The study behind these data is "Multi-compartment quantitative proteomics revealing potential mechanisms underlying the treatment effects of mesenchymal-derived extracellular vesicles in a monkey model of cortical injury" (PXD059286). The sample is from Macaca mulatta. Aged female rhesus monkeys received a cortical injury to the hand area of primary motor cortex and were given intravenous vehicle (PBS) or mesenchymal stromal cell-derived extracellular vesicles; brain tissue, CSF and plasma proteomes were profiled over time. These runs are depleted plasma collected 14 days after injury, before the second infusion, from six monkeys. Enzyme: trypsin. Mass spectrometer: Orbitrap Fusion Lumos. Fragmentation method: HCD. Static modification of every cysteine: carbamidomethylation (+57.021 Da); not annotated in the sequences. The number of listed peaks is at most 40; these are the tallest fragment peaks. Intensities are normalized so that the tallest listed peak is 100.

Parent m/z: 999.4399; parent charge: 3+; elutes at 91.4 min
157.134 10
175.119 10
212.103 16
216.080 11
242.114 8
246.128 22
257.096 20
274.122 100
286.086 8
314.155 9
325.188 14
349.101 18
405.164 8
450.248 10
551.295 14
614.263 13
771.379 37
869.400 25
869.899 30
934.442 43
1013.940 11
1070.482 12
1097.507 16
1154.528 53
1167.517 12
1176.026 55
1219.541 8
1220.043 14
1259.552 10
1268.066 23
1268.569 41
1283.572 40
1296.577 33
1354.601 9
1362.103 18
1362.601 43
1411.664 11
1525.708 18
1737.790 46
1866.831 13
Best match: LCMGPSPNLCEPN[Deamidated]NKEGYYGYTGAFR (confidence 0.90) or LCMGPSPNLCEPNN[Deamidated]KEGYYGYTGAFR (confidence 0.10)
Chemical formula: C130H190N34O42S3; Matched intensity: 93%; Residues whose order the peaks leave open: L1-C2, P7-N8, P12-N13, G20-Y21, G23-F25
Assignments (best match):
157.134 10 unassigned
175.119 10 y1
212.103 16 internal PN
216.080 11 unassigned
242.114 8 internal GPS
246.128 22 a2
257.096 20 unassigned
274.122 100 b2
286.086 8 unassigned
314.155 9 unassigned
325.188 14 internal PNL
349.101 18 internal CMG
405.164 8 b3
450.248 10 y4
551.295 14 y5
614.263 13 internal PNLCE
771.379 37 y7
869.400 25 y15²⁺
869.899 30 y15²⁺ 13C
934.442 43 y8
1013.940 11 y17²⁺
1070.482 12 y18²⁺
1097.507 16 y9
1154.528 53 y10
1167.517 12 y20-NH3²⁺
1176.026 55 y20²⁺
1219.541 8 y21²⁺
1220.043 14 y21²⁺ 13C
1259.552 10 y22-NH3²⁺
1268.066 23 y22²⁺
1268.569 41 y22²⁺ 13C
1283.572 40 y11
1296.577 33 y23²⁺
1354.601 9 unassigned
1362.103 18 y24²⁺
1362.601 43 y24²⁺ 13C
1411.664 11 y12
1525.708 18 y13
1737.790 46 y15
1866.831 13 y16